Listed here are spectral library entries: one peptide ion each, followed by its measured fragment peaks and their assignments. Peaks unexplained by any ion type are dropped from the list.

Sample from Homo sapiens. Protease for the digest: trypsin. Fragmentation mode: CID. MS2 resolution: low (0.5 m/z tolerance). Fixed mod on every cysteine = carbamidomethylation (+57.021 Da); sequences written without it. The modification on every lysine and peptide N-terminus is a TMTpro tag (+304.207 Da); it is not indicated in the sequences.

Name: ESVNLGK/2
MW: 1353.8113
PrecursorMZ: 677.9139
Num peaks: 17
433.4 20 y1-H2O
434.4 73 b1
451.4 33 y1
508.5 100 y2
521.4 40 b2
592.5 13 a3
602.5 13 b3-H2O
620.5 49 b3
621.6 39 y3
668.9 30 precursor-H2O 2+
734.5 65 b4
735.6 66 y4
834.7 29 y5
847.7 60 b5
904.7 27 b6 or y6-NH3
921.7 90 y6
922.7 23 y6 M+1
Assignment confidence: 0.99

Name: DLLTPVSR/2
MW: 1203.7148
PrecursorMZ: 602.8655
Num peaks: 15
420.4 72 b1
441.4 14 y4-NH3
458.4 23 y4
533.4 15 b2
559.4 11 y5
594.1 62 precursor-H2O 2+
646.5 26 b3
672.6 14 y6
729.6 19 b4-H2O
747.7 51 b4
785.7 100 y7
786.6 12 y7 M+1
943.7 13 b6
1030.8 14 b7
1031.8 6 b7 M+1
Assignment confidence: 0.99

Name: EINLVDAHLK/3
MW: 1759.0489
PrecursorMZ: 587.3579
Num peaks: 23
351.4 30 y3 2+
387.0 35 y4 2+
437.5 12 b5 2+
444.6 14 y5 2+
451.4 100 y1
452.5 21 y1 M+1
564.5 83 y2
565.5 19 y2 M+1
581.6 27 precursor-H2O 3+
599.1 69 b8 2+
655.8 91 b9 2+
661.5 18 b3
662.5 9 b3 M+1
701.6 22 y3
702.6 8 y3 M+1
774.7 17 b4
775.6 8 b4 M+1
873.8 14 b5
887.7 10 y5
988.8 30 b6
989.8 15 b6 M+1
1059.8 33 b7
1060.8 19 b7 M+1
Assignment confidence: 0.99

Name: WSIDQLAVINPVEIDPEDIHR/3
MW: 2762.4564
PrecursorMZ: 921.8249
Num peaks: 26
524.6 89 b6 2+
560.5 57 b2-H2O
609.6 60 b8 2+
651.6 21 y11-H2O 2+ or y5-H2O
660.6 52 y11 2+
666.1 28 b9 2+
691.6 19 b3
717.7 35 y12 2+
766.6 100 y6
767.6 34 y6 M+1
812.4 31 b12-H2O 2+
881.6 45 y7
882.6 19 y7 M+1
934.7 36 b5
994.7 31 y8
1047.8 25 b6
1118.8 45 b7
1123.8 24 y9
1217.9 43 b8
1218.9 26 b8 M+1
1319.9 88 y11
1320.9 56 y11 M+1
1331.1 51 b9
1332.1 32 b9 M+1
1434.0 44 y12
1435.0 28 y12 M+1
Assignment confidence: 0.99